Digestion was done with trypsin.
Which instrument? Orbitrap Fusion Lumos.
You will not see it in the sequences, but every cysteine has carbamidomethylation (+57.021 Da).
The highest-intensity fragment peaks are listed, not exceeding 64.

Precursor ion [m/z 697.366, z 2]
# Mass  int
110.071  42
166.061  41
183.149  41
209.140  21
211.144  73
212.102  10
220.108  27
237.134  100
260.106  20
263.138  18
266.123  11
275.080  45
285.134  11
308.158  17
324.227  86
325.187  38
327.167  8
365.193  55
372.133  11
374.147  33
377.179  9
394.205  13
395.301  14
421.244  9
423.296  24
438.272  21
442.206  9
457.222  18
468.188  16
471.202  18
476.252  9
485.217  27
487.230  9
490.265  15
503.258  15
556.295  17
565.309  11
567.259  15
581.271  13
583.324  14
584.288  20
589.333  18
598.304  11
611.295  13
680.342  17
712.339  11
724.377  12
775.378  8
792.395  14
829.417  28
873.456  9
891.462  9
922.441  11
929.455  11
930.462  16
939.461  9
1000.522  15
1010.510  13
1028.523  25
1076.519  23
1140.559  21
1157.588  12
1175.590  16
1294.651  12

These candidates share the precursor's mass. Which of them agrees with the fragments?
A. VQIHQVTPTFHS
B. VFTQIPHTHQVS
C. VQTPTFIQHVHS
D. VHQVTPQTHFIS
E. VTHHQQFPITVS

Pick D, VHQVTPQTHFIS.

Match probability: 99%
Peak annotations: 110.071 is imm H; 209.140 is a2; 237.134 is b2; 327.167 is internal-TPQ; 365.193 is b3; 457.222 is y8-NH3++; 503.258 is y4; 565.309 is b5; 611.295 is internal-PQTHF; 724.377 is internal-PQTHFI; 829.417 is y7; 873.456 is b8-H2O; 891.462 is b8; 930.462 is y8; 1000.522 is a9; 1010.510 is b9-H2O; 1028.523 is b9; 1140.559 is y10-NH3; 1157.588 is y10; 1175.590 is b10; 1294.651 is y11